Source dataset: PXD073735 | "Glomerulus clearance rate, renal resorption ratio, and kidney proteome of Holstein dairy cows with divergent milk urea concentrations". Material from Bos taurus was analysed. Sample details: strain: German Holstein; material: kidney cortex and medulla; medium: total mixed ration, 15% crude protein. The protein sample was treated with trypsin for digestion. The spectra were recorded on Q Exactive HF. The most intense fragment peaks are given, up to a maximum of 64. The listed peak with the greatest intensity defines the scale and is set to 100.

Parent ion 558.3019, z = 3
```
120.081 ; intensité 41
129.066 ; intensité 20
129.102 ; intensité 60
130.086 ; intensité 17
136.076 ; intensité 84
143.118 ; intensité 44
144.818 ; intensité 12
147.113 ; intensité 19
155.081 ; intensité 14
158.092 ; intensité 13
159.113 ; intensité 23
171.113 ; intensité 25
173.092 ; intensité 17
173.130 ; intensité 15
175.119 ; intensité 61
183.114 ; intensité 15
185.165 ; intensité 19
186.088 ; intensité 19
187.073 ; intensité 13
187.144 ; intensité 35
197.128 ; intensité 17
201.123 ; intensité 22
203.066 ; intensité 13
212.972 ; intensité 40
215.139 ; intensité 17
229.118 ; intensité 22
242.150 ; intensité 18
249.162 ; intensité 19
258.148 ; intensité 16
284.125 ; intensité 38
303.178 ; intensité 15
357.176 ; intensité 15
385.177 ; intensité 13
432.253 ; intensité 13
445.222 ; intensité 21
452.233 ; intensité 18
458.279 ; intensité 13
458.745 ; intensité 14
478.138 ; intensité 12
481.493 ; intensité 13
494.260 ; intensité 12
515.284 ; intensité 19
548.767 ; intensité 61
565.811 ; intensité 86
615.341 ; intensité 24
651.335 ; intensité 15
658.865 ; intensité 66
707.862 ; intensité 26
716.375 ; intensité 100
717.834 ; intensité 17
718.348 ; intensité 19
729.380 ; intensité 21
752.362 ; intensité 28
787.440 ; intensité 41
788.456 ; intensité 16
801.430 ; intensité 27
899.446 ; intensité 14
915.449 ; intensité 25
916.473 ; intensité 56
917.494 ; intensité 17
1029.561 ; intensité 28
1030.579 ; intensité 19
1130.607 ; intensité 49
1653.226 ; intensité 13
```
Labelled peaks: 175.119: y1 | 303.178: y2 | 787.440: y6 | 916.473: y7 | 458.745: y7^2 | 1029.561: y8 | 515.284: y8^2 | 1130.607: y9 | 565.811: y9^2 | 615.341: y10^2 | 658.865: y11^2 | 716.375: y12^2 | 801.430: y14^2 | 129.066: b2 | 242.150: b3 | 357.176: b4 | 158.092: y1-NH3 | 899.446: y7-NH3 | 707.862: y12-NH3^2
Proposed peptides: {"AGIDSVTLENEKLQR": "99%"}
PTMs: none; Elemental formula: C70H121N21O26; Monoisotopic mass: 1671.8792 Da; Error: +2.8 ppm; Bonds covered: 11 of 14; Species: Bos taurus; Measured neutral mass: 1671.884 Da; Residues the ladder does not order: N10-L13